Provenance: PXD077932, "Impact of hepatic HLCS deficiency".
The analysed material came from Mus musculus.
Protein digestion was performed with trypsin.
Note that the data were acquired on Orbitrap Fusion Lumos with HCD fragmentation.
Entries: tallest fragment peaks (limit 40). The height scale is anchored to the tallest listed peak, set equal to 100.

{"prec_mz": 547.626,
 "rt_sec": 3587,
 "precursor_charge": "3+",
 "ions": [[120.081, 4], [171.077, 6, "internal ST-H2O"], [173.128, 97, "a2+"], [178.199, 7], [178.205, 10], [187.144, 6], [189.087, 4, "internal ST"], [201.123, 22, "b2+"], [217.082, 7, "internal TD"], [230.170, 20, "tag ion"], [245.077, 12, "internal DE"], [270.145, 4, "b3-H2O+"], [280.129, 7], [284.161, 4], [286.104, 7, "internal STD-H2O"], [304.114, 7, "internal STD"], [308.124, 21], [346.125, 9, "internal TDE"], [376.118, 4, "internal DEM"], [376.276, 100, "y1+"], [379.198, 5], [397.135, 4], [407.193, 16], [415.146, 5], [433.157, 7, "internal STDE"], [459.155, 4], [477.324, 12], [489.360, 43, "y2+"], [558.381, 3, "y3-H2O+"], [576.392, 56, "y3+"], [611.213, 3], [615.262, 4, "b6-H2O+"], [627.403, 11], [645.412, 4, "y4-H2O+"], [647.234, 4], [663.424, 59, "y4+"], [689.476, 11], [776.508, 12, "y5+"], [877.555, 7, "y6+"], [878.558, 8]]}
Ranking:
1. SLSTDEMTLSSLK(+229.16) | confident, 99%
Chemical formula: C66[13C]4H122N15[15N]O26S; Calculated mass: 1639.8541 Da; Intensity explained: 78%; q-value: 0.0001; Order taken from the database: S1-L2, S3-M7